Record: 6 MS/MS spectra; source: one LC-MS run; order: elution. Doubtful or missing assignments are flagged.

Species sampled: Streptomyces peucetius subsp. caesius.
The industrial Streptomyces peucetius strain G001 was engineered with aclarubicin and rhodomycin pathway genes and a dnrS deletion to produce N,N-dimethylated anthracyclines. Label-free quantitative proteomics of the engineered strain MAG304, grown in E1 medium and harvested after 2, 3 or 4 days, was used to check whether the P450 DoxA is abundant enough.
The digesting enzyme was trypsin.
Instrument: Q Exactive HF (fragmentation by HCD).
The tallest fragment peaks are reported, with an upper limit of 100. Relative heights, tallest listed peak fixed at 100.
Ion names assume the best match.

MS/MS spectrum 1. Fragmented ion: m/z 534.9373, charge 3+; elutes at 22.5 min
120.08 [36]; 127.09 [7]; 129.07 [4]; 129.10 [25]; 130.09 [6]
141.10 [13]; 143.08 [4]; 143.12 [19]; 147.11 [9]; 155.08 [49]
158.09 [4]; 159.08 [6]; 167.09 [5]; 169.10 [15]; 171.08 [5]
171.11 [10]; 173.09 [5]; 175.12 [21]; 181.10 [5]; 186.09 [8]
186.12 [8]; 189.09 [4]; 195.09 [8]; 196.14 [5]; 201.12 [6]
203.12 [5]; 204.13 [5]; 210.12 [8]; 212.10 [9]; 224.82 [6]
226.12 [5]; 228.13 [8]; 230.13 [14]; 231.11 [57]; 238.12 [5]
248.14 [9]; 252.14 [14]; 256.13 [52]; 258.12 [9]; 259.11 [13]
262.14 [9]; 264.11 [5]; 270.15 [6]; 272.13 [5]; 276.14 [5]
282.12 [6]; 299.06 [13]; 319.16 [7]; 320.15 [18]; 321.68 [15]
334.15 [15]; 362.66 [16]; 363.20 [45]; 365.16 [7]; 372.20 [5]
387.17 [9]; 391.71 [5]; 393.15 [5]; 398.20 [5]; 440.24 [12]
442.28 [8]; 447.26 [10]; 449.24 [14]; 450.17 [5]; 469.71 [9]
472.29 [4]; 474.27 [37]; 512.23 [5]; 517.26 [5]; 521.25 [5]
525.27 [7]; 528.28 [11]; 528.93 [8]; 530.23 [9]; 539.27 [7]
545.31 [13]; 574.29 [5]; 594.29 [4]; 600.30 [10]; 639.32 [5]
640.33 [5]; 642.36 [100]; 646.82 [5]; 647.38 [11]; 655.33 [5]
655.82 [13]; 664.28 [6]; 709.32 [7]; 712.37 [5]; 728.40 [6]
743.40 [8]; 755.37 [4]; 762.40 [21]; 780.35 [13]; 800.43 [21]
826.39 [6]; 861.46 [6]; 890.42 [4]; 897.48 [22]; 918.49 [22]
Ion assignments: 147.11 -> y1 +K; 262.14 -> y2 +D; 447.26 -> y3 +K(cam); 647.38 -> y5 +LS; 762.40 -> y6 +D; 861.46 -> y7 +V; 918.49 -> y8 +G; 528.28 -> y9^2+ +H; 600.30 -> y11^2+ +SG; 276.14 -> b2 +QF; 129.10 -> y1-H2O; 130.09 -> y1-NH3; 517.26 -> y4-NH3; 655.33 -> y12-H2O^2+; 655.82 -> y12-NH3^2+; 258.12 -> b2-H2O; 259.11 -> b2-NH3; 387.17 -> b3-NH3; 530.23 -> b5-H2O; 334.15 -> b6-H2O^2+; 362.66 -> b7-H2O^2+; 469.71 -> b9-H2O^2+; 248.14 -> a2; 528.93 -> p-H2O^3+; 264.11 -> internal SGH-H2O; 272.13 -> internal GVD; 282.12 -> internal SGH; 120.08 -> imm. F
Best candidate: QFQSGHGVDLSK(cam)DK, 0.60; or QFQSGHGVDLSKD(cam)K, 0.10
The doubt is over which residue is modified.

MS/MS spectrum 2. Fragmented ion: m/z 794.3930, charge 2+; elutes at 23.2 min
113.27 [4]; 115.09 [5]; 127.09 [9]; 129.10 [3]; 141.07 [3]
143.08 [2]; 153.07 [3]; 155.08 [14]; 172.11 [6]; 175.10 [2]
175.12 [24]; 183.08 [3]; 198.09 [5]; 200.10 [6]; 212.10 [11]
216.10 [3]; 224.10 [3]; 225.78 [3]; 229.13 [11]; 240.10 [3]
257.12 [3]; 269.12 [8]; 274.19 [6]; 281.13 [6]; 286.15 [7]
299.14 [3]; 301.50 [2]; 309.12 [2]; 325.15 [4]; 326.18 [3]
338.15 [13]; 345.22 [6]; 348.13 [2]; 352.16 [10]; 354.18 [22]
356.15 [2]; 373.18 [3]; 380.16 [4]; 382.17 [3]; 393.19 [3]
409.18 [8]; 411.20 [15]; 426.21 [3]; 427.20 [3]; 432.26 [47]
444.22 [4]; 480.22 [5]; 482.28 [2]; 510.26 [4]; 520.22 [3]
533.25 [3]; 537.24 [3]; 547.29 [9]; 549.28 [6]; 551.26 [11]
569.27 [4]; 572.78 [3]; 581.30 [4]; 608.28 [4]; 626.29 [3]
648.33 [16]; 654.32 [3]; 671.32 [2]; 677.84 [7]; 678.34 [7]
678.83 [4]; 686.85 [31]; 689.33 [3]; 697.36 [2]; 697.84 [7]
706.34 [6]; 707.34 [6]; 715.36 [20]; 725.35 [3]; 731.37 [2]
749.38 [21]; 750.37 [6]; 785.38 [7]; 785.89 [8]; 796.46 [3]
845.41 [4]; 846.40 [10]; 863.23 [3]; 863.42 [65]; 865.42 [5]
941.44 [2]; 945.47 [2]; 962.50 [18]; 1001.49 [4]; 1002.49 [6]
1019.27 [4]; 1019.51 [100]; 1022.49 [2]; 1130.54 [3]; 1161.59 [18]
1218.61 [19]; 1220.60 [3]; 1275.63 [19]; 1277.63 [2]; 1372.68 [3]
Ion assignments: -
Best candidate: not identified

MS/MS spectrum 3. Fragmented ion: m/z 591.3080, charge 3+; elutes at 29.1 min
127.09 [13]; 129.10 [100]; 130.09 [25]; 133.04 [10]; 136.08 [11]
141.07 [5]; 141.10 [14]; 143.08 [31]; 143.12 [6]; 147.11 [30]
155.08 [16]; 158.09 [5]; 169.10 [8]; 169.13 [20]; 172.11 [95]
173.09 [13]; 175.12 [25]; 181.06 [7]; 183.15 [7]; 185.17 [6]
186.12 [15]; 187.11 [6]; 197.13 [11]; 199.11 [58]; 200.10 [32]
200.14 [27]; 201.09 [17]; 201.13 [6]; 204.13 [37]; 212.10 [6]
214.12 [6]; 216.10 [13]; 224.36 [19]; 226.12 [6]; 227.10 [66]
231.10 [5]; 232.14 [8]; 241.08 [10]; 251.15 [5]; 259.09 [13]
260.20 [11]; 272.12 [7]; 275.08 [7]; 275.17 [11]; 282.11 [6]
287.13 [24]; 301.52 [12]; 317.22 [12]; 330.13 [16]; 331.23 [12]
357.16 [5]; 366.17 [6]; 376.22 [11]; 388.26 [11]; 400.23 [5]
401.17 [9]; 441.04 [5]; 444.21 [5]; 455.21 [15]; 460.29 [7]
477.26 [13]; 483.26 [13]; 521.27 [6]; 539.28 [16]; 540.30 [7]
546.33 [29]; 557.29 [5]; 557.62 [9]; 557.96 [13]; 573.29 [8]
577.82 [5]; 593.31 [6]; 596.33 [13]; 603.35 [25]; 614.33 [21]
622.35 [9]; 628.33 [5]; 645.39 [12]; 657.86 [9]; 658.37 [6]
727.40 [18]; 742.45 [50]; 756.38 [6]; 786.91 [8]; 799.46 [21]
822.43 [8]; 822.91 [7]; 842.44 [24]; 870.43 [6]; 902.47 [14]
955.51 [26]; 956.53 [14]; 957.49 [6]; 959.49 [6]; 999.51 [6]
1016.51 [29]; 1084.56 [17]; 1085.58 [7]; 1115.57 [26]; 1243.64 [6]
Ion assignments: 147.11 -> y1 +K; 260.20 -> y2 +L; 331.23 -> y3 +A; 546.33 -> y5 +SQ; 645.39 -> y6 +V; 742.45 -> y7 +P; 902.47 -> y8 +C(cam); 1016.51 -> y9 +N; 1115.57 -> y10 +V; 622.35 -> y11^2+ +K; 657.86 -> y12^2+ +A; 786.91 -> y14^2+ +EE; 822.43 -> y15^2+ +A; 200.10 -> b2 +(cam)-AA; 870.43 -> b8; 129.10 -> y1-H2O; 130.09 -> y1-NH3; 172.11 -> a2; 842.44 -> a8; 287.13 -> internal SQA; 330.13 -> internal AEE; 357.16 -> internal C(cam)PV; 401.17 -> internal AEEA; 483.26 -> internal PVSQA; 133.04 -> imm. C(cam)
Best candidate: (cam)-AAEEAKVNC(cam)PVSQALK, 0.80

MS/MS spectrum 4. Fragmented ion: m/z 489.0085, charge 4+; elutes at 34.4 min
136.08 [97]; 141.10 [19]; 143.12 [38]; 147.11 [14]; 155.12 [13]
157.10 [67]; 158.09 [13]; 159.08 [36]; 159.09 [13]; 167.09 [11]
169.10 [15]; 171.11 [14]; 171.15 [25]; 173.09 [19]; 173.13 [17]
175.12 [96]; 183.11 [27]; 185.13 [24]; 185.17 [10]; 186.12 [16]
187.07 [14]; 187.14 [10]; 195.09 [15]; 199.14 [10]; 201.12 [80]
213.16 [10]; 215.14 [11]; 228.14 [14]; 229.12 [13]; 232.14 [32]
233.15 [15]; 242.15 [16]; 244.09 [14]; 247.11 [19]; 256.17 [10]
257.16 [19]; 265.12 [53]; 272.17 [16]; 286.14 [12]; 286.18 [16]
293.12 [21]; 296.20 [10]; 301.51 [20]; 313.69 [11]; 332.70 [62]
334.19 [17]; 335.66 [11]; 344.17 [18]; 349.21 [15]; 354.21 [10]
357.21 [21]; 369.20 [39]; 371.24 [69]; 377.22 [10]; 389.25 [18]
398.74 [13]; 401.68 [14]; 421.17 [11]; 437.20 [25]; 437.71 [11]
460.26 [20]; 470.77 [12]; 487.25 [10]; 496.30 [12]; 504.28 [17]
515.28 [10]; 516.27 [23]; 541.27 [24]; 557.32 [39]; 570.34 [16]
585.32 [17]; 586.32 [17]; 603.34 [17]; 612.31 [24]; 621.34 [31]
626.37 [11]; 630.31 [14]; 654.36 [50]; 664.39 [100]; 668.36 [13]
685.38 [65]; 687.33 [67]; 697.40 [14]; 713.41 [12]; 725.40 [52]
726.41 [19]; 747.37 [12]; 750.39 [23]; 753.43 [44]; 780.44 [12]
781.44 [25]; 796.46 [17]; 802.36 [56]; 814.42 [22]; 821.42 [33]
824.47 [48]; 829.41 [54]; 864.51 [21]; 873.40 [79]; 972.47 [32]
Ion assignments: 175.12 -> y1 +R; 232.14 -> y2 +G; 369.20 -> y3 +H; 516.27 -> y4 +F; 630.31 -> y5 +N; 687.33 -> y6 +G; 344.17 -> y6^2+; 802.36 -> y7 +D; 401.68 -> y7^2+; 873.40 -> y8 +A; 437.20 -> y8^2+; 972.47 -> y9 +V; 814.42 -> y15^2+; 157.10 -> b2 +GV; 228.14 -> b3 +A; 158.09 -> y1-NH3; 335.66 -> y6-NH3^2+; 750.39 -> b8-H2O; 244.09 -> internal ADG; 286.14 -> internal VAD; 286.18 -> internal ATI; 541.27 -> internal PDRAT; 654.36 -> internal PDRATI
Best candidate: GVAPDRATIVVADGNFHGR selected as M+1, 0.99
Share of listed intensity explained: 29%
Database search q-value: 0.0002

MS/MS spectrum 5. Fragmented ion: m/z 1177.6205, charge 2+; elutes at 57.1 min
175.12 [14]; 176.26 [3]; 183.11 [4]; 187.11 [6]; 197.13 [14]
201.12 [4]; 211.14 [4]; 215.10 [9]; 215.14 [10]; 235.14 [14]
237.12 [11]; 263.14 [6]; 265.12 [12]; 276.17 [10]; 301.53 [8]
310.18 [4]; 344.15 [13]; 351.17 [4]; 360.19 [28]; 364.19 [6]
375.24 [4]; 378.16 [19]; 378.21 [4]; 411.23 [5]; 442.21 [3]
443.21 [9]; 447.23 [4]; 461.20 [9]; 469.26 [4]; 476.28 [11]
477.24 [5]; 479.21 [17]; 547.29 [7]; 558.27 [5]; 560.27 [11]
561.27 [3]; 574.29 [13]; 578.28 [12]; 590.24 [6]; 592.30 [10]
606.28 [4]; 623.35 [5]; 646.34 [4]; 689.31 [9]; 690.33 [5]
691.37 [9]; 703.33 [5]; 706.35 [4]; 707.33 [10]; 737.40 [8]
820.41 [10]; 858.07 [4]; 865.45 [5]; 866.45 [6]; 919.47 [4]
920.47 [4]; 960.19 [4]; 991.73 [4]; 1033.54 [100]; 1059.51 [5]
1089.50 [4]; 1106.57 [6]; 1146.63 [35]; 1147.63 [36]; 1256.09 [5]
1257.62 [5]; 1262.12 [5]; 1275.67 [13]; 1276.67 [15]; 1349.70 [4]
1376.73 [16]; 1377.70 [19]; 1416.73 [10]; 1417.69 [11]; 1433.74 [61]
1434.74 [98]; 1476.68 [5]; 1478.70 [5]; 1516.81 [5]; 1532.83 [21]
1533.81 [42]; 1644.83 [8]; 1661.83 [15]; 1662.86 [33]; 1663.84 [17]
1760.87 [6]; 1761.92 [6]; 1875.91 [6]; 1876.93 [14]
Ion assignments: 175.12 -> y1 +R; 276.17 -> y2 +T; 375.24 -> y3 +V; 476.28 -> y4 +T; 623.35 -> y5 +F; 737.40 -> y6 +N; 865.45 -> y7 +Q; 1033.54 -> y9 +PA; 1146.63 -> y10 +L; 1275.67 -> y11 +E; 1376.73 -> y12 +T; 1433.74 -> y13 +G; 1532.83 -> y14 +V; 1661.83 -> y15 +E; 215.14 -> b2 +IT; 592.30 -> b5 +YVD; 691.37 -> b6 +V; 820.41 -> b7 +E; 919.47 -> b8 +V; 1416.73 -> b13; 1876.93 -> b17; 1644.83 -> y15-NH3; 197.13 -> b2-H2O; 360.19 -> b3-H2O; 574.29 -> b5-H2O; 183.11 -> internal TV-H2O; 187.11 -> internal VD-CO; 201.12 -> internal TV; 211.14 -> internal LP; 215.10 -> internal VD; 235.14 -> internal YV-CO; 237.12 -> internal TY-CO; 263.14 -> internal YV; 265.12 -> internal TY; 344.15 -> internal DVE; 364.19 -> internal TYV; 411.23 -> internal ELPA; 443.21 -> internal VDVE; 479.21 -> internal TYVD; 866.45 -> y7 13C; 920.47 -> b8 13C; 1147.63 -> y10 13C; 1276.67 -> y11 13C; 1434.74 -> y13 13C
Best candidate: ITYVDVEVGTELPAQNFTVTR selected as M+2, 0.99
Share of listed intensity explained: 67%
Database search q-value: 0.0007

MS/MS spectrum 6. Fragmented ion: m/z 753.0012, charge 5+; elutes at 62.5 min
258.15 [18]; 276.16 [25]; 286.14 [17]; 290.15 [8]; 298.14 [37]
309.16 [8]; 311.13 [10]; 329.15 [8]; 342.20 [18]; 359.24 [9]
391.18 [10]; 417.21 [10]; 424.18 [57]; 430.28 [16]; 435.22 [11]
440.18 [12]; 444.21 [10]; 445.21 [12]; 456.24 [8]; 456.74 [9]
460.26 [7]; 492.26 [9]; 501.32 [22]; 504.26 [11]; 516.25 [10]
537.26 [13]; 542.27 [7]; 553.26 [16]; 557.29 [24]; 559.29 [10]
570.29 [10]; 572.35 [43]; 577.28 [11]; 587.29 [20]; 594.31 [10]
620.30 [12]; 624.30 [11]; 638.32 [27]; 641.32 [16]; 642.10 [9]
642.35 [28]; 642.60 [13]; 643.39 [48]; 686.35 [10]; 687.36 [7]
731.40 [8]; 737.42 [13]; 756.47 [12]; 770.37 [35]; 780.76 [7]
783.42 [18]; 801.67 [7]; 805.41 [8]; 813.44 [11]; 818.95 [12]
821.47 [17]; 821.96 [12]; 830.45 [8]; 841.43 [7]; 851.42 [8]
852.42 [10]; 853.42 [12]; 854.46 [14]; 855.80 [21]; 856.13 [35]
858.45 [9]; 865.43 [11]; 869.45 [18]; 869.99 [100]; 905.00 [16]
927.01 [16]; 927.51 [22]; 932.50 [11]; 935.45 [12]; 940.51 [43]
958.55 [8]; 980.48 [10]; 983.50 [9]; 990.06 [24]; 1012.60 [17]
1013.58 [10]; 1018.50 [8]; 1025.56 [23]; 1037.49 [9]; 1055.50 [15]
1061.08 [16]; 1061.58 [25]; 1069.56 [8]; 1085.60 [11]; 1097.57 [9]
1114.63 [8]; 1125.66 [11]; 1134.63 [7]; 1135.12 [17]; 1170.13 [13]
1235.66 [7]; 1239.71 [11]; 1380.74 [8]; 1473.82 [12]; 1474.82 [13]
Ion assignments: 276.16 -> y2 +EK; 391.18 -> y3 +D; 504.26 -> y4 +L; 731.40 -> y6 +QV; 830.45 -> y7 +V; 958.55 -> y8 +K; 1114.63 -> y10 +GV; 1380.74 -> y12 +EH; 818.95 -> y15^2+ +AGK; 854.46 -> y16^2+ +A; 905.00 -> y17^2+ +T; 940.51 -> y18^2+ +A; 990.06 -> y19^2+ +V; 1025.56 -> y20^2+ +A; 1061.08 -> y21^2+ +A; 1134.63 -> y22^2+ +F; 1170.13 -> y23^2+ +A; 855.80 -> y25^3+ +PE; 342.20 -> b3 +DLI; 456.24 -> b4 +N; 557.29 -> b5 +T; 865.43 -> b8 +PPN; 980.48 -> b9 +D; 258.15 -> y2-H2O; 813.44 -> y7-NH3; 290.15 -> internal AFA; 298.14 -> internal PEA; 309.16 -> internal PPN; 424.18 -> internal PPND; 445.21 -> internal PEAF; 516.25 -> internal PEAFA; 537.26 -> internal PPNDL; 638.32 -> internal PPNDLT; 1061.58 -> y21^2+ 13C
Best candidate: DLINTPPNDLTPEAFAAVATAAGKEHGVKVQVLDEK selected as M+2, 0.98
Share of listed intensity explained: 37%
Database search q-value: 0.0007